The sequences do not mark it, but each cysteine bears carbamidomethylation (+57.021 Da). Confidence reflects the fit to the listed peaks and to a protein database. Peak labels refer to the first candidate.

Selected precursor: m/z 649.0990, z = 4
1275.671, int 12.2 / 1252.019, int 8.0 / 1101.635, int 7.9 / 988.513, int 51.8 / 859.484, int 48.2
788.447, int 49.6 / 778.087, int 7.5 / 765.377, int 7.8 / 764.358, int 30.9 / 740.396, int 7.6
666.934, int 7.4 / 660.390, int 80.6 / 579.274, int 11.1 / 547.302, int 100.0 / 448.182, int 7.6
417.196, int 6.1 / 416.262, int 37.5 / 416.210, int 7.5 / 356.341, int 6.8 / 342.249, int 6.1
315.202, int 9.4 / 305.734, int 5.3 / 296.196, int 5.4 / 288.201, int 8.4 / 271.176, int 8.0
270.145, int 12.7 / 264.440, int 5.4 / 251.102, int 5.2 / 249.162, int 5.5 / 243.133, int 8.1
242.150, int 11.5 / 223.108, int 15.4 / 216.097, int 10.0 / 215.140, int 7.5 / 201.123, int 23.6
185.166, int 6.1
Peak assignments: internal SL = 201.12, internal LE-CO = 215.14, internal SQ = 216.10, a2 = 223.11, internal QL = 242.15, internal LE = 243.13, b2 = 251.10, y2-NH3 = 271.18, y2 = 288.20, y3 = 416.26, internal SSLE = 417.20, b4-H2O = 448.18, y4 = 547.30, b5 = 579.27, y5 = 660.39, b7 = 764.36, y6 = 788.45, y7 = 859.48, y11 = 1275.67
Best match: YSSQLANLQSLLSSLEAQLMQIR
Estimated confidence: near certain
Lower-ranked matches: none found
Modified residues: none; Chemical formula: C112H189N31O37S; Calculated monoisotopic mass: 2592.3581 Da; Source protein: Keratin, type I cytoskeletal 20 (KRT20, P35900); Position in protein: 321-343; Protein's organism: Homo sapiens; Neutral mass: 2592.367 Da

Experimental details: In terms of species, the sample is from Homo sapiens. Experimental condition: material: colon mucosa biopsy (sigmoid); clinical group: ulcerative colitis (non-inflamed tissue); method: nanoLC C18, Q Exactive Plus, positive DDA, label-free. Proteins were proteolysed with trypsin. Fragmentation mode: HCD.